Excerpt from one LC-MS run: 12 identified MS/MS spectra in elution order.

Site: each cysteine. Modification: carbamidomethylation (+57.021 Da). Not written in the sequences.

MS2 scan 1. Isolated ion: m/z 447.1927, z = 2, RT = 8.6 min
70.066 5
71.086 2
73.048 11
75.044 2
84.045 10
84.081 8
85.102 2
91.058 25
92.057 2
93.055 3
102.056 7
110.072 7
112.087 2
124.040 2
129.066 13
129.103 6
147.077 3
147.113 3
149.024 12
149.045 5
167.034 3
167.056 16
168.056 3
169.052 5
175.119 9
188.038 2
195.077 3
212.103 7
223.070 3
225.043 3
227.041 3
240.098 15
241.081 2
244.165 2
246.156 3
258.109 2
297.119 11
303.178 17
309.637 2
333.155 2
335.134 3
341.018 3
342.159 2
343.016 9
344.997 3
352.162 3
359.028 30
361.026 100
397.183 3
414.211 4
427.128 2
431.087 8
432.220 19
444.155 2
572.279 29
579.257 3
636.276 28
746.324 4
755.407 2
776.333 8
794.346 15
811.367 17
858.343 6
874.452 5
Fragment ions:
ion	m/z
y1 +R	175.12
y2 +A	246.16
y3 +G	303.18
y4 +E	432.22
y5 +M(ox)	579.26
y6 +G	636.28
b2 +EQ	258.11
y4-H2O	414.21
y6-CH4SO	572.28
y6-H2O++	309.64
y7-H2O	746.32
b2-H2O	240.10
b2-NH3	241.08
b3-H2O	297.12
b4-H2O	444.16
a1	102.06
imm(E-H2O)	84.05
imm(R-NH3)	112.09
Best match: EQGM(ox)EGAR, firm
Residues the ladder does not order: E1-Q2

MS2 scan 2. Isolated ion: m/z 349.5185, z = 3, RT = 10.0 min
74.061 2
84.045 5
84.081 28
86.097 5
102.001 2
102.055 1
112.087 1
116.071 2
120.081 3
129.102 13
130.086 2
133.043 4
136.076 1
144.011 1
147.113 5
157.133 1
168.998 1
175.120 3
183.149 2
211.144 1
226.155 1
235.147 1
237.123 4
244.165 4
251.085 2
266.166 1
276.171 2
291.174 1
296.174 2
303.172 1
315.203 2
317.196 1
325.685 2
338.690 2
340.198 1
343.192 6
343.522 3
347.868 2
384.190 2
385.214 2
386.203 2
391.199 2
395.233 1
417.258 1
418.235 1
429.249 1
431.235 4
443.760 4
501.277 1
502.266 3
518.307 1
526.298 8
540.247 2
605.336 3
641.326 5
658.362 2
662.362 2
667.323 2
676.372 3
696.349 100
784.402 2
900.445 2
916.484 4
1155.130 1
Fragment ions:
ion	m/z
y1 +R	175.12
y3 +NK	417.26
y4 +T	518.31
y5 +S	605.34
y5++	303.17
y6 +A	676.37
y6++	338.69
y7++ +L	395.23
y8++ +P	443.76
y8+++	296.17
y4-NH3	501.28
y6-H2O	658.36
a1	133.04
imm(T)	74.06
imm(K-NH3)	84.08
imm(L/I)	86.10
imm(R-NH3)	112.09
Best match: CPLASTNKR, good
Residues the ladder does not order: N7-K8

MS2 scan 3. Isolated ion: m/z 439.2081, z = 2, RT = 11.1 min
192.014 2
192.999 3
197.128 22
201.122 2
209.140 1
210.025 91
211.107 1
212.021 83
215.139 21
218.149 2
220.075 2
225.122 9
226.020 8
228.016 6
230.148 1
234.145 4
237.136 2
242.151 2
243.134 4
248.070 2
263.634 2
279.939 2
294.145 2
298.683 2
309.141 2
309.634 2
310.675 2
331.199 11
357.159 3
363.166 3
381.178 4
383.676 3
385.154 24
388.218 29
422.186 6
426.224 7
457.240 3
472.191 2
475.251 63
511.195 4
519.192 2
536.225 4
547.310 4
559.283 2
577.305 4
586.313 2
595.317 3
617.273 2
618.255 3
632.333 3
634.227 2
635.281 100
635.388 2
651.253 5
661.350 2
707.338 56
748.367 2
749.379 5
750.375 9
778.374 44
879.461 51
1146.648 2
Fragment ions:
ion	m/z
y2 +SK	234.15
y3 +P	331.20
y4 +G	388.22
y5 +S	475.25
y6 +C	635.28
y7 +L	748.37
b2 +EL	243.13
y5-H2O	457.24
y6-H2O	617.27
y6-NH3	618.26
y6-H2O++	309.14
y6-NH3++	309.63
b2-H2O	225.12
b3-H2O	385.15
b4-H2O	472.19
a2	215.14
Best match: ELCSGPSK, firm
Residues the ladder does not order: S7-K8

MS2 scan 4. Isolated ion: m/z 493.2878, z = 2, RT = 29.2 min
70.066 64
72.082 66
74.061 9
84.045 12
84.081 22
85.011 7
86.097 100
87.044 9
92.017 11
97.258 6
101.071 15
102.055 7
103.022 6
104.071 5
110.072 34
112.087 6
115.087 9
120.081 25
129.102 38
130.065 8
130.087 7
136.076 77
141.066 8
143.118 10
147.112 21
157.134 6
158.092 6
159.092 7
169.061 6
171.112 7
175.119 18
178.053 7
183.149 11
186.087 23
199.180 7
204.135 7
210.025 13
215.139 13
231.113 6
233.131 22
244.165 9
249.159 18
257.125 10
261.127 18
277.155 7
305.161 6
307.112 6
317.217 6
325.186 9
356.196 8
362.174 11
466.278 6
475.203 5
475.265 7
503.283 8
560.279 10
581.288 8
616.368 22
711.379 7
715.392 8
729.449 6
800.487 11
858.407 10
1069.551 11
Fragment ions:
ion	m/z
y1 +K	147.11
y3 +GL	317.22
y5 +AD	503.28
y6 +L	616.37
y7 +L	729.45
y8 +A	800.49
b2 +AN	186.09
b3 +A	257.13
y1-H2O	129.10
y1-NH3	130.09
b2-NH3	169.06
a2	158.09
imm(K-NH3)	84.08
imm(L/I)	86.10
Best match: ANALLADGLK, firm
Residues the ladder does not order: A1-N2, A6-D7, G8-L9

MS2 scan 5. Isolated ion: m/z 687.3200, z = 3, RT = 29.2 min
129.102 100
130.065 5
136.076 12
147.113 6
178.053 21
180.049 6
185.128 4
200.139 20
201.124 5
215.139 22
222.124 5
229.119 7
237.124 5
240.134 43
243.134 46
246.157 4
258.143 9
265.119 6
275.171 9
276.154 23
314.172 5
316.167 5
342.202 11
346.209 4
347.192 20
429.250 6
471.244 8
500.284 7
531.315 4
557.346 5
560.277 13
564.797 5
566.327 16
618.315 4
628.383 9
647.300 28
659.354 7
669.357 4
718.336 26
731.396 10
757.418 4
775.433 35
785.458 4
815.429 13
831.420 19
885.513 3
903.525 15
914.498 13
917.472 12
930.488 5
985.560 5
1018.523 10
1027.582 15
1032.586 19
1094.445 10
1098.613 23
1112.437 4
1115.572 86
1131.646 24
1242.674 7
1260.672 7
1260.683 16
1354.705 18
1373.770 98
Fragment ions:
ion	m/z
y1 +K	147.11
y2 +Q	275.17
y3 +A	346.21
y6 +GED	647.30
y7 +A	718.34
y8 +I	831.42
y9 +V	930.49
b2 +YT	265.12
y1-H2O	129.10
y2-NH3	258.14
a2	237.12
imm(Y)	136.08
Best match: YTEADQYGTTVIAGEDAQK, good
Residues the ladder does not order: Y1-T2, E3-T10, G14-D16

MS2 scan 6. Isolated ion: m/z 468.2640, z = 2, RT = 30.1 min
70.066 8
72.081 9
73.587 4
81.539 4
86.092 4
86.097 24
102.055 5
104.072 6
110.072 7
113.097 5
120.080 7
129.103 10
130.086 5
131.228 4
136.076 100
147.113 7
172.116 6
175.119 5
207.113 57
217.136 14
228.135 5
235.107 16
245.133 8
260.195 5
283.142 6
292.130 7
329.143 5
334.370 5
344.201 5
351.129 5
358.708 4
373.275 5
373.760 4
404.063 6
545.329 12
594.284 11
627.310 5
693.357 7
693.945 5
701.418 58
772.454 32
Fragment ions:
ion	m/z
y1 +K	147.11
y2 +I	260.20
y3 +I	373.28
y5 +GD	545.33
y7 +GV	701.42
y8 +A	772.45
b2 +YA	235.11
b3 +G	292.13
y1-H2O	129.10
y1-NH3	130.09
a2	207.11
int AGV	228.14
int GVGD	329.14
imm(V)	72.08
imm(L/I)	86.10
imm(Y)	136.08
Best match: YAGVGDIIK, firm
Residues the ladder does not order: G5-D6

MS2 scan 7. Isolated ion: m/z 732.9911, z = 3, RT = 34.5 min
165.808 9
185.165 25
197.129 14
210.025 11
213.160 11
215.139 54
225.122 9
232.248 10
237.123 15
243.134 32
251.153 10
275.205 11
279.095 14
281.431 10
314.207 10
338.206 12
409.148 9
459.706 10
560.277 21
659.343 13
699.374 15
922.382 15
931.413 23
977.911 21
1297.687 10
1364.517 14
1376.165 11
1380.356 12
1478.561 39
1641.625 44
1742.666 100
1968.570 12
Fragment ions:
ion	m/z
y2 +KK	275.21
y5 +YFN	699.37
y10	1364.52
y11 +N	1478.56
y12 +Y	1641.63
y13 +T	1742.67
y15++ +LV	977.91
b2 +EI	243.13
b2-H2O	225.12
b3-H2O	338.21
a2	215.14
int LV-CO	185.17
int LV	213.16
int DY	279.10
int LVT	314.21
Best match: EILVTYNCCDDDYFNKK, good
Residues the ladder does not order: E1-I2, L3-V4, C8-D12, Y13-N15

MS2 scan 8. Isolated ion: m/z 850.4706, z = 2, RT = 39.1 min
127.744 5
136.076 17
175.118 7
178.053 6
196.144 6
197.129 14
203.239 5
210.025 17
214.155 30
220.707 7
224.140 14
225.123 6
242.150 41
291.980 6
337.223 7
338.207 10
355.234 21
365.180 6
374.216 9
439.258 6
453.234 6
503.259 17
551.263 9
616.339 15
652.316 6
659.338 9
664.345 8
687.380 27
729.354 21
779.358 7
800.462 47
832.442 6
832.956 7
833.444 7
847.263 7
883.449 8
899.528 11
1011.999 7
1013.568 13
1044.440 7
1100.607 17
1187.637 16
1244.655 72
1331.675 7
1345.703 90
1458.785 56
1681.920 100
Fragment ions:
ion	m/z
y1 +R	175.12
y3 +QA	374.22
y4 +E	503.26
y5 +L	616.34
y7 +LA	800.46
y8 +V	899.53
y10 +SN	1100.61
y11 +S	1187.64
y12 +G	1244.66
y13 +T	1345.70
y14 +L	1458.79
b2 +QL	242.15
b3 +L	355.23
b10	1013.57
y13-H2O++	664.35
b2-H2O	224.14
b2-NH3	225.12
b3-H2O	337.22
b3-NH3	338.21
b4-NH3	439.26
b9-NH3	883.45
a2	214.16
Best match: QLLTGSSNVLALEQAR, firm
Residues the ladder does not order: Q1-L2, S7-N8, Q14-A15

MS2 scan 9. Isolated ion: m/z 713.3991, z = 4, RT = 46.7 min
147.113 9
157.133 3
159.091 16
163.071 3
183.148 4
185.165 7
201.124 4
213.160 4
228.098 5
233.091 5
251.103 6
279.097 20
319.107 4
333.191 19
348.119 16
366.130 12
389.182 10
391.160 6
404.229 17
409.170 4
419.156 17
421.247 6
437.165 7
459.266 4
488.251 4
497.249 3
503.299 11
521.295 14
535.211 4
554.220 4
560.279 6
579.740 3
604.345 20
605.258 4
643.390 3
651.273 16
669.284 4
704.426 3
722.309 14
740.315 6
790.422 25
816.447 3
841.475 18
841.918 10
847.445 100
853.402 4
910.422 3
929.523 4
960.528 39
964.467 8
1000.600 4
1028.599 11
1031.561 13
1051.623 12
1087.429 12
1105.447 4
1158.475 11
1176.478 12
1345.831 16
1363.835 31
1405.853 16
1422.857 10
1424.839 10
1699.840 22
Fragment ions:
ion	m/z
y5	459.27
y7 +AL	643.39
y9++ +PT	421.25
y11 +PL	1051.62
b5	521.30
b8 +PPT	816.45
b9 +L	929.52
b10 +V	1028.60
a10	1000.60
Best match: RGHAVPPTLVPLMNGSATPLPTALGLGGR, good
Residues the ladder does not order: R1-V5, P6-T8, P11-T18, P19-L20, P21-T22, A23-L24, G25-R29

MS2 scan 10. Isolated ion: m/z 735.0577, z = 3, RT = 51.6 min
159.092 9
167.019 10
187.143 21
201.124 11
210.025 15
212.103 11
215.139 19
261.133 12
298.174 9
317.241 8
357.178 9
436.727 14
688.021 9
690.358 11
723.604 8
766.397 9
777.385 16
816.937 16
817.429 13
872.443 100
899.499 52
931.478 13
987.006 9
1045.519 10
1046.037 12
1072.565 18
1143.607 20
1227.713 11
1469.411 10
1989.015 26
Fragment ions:
ion	m/z
y7	872.44
y7++	436.73
y9 +SL	1072.57
y10 +A	1143.61
y13++ +QFL	766.40
y14++ +T	816.94
y17 +QDL	1989.02
b2 +LT	215.14
a2	187.14
int SL	201.12
int SLP	298.17
int QDL	357.18
Best match: LTQDLTQFLASLPEDDRIK, good
Residues the ladder does not order: L1-T2, Q3-L5, Q7-L9, S11-L12, P13-K19

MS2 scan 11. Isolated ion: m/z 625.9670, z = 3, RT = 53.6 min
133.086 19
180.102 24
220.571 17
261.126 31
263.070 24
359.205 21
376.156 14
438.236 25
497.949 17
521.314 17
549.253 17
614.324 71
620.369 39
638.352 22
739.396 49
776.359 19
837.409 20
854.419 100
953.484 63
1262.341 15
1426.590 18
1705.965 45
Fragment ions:
ion	m/z
y4	438.24
y6 +SL	638.35
y7 +T	739.40
y8 +D	854.42
y9 +V	953.48
b2 +IM(ox)	261.13
b6	776.36
y8-NH3	837.41
int DM(ox)	263.07
int LDM(ox)	376.16
Best match: IM(ox)TWLDM(ox)VDTSLSGFK, good
Residues the ladder does not order: I1-M2, T3-D6, S11-L12, S13-K16

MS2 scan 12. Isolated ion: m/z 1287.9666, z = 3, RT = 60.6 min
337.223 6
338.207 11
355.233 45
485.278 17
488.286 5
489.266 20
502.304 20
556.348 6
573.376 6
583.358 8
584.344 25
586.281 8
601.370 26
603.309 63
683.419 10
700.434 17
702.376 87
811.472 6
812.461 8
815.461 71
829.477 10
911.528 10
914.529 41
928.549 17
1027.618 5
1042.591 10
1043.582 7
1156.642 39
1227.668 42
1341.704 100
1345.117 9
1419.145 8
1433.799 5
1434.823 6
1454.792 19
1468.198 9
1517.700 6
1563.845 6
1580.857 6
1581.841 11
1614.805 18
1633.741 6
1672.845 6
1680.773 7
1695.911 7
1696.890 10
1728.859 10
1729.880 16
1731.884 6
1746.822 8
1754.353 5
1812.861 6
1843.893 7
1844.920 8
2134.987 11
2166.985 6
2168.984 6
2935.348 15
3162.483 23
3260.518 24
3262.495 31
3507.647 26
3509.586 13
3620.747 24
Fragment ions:
ion	m/z
y4	489.27
y5 +N	603.31
y6 +V	702.38
y7 +I	815.46
y8 +V	914.53
y9 +Q	1042.59
y10 +N	1156.64
y11 +A	1227.67
y12 +N	1341.70
y13 +I	1454.79
y14 +C	1614.81
y16 +GG	1728.86
y17 +D	1843.89
y19 +CY	2166.99
y27	3162.48
y29++ +VV	1680.77
y30 +F	3507.65
y31 +L	3620.75
b3 +QLL	355.23
b4 +F	502.30
b5 +V	601.37
b6 +V	700.43
b7 +E	829.48
b8 +V	928.55
b9 +V	1027.62
b12 +DKY	1433.80
b13 +F	1580.86
b14 +D	1695.91
y5-NH3	586.28
b3-H2O	337.22
b3-NH3	338.21
b4-NH3	485.28
b5-H2O	583.36
b5-NH3	584.34
b6-NH3	683.42
b7-H2O	811.47
b7-NH3	812.46
b8-NH3	911.53
b13-NH3	1563.85
b23-NH3++	1345.12
a5	573.38
Best match: QLLFVVEVVDKYFDCYDGGCINANQVIVNNLDK, firm
Residues the ladder does not order: Q1-L2, D10-Y12, C15-Y16, N30-K33

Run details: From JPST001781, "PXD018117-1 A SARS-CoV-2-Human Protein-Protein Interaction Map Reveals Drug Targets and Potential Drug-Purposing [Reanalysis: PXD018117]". Tagged SARS-CoV-2 proteins expressed in human cells, affinity purified with interacting host proteins, digested and analysed by LC-MS/MS on a Q Exactive Plus; results processed with MaxQuant. Proteins were digested with trypsin. Instrument for these spectra: Q Exactive Plus.